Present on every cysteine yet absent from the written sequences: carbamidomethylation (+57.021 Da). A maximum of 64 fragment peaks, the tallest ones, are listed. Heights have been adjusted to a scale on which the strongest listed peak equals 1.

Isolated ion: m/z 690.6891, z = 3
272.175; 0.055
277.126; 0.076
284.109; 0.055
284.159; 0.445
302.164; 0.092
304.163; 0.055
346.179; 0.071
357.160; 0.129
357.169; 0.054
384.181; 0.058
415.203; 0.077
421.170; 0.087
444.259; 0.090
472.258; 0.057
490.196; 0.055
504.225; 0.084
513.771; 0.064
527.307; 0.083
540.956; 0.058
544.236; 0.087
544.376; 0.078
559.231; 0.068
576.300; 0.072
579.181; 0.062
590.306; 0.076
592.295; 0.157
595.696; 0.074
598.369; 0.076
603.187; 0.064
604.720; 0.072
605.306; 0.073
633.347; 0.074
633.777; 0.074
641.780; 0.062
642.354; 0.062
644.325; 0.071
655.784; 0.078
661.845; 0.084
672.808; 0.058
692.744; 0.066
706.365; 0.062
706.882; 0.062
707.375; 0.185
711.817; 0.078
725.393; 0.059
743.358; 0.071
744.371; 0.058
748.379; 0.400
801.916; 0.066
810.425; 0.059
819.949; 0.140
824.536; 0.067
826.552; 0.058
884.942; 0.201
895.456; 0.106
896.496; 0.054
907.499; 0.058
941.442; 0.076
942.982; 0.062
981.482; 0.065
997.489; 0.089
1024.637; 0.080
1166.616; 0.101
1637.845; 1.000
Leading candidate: STIMPQFVGLTFGVHNGHK
Confidence in the match: very high
Modified residues: none
Calculated mass: 2069.0517 Da
Precursor error: -3.0 ppm
Backbone bonds with an ion: 9 of 18
Organism: Caulobacter vibrioides
Precursor neutral mass: 2069.045 Da
Order not shown by the fragments: S1-I3, P5-Q6, G9-T11, H15-K19
Peaks accounted for: 592.295 [y5], 346.179 [y6++], 748.379 [y7], 895.456 [y8], 1166.616 [y11], 633.347 [y12++], 706.882 [y13++], 1637.845 [y15], 884.942 [y16++], 590.306 [y16+++], 810.425 [y15-H2O++], 284.159 [b3-H2O], 415.203 [b4-H2O], 304.163 [int. FVG], 357.160 [int. MPQ], 472.258 [int. PQFV], 504.225 [int. MPQF]

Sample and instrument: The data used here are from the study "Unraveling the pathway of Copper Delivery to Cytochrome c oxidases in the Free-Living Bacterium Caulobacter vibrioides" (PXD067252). The analysed material came from Caulobacter vibrioides NA1000. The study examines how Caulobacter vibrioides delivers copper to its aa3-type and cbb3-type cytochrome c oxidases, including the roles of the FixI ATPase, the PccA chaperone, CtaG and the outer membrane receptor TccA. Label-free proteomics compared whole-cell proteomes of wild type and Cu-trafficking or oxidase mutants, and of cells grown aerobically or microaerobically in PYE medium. The sample: strain: NA1000; material: whole cells. The protease here was trypsin. MS/MS acquired on timsTOF Pro.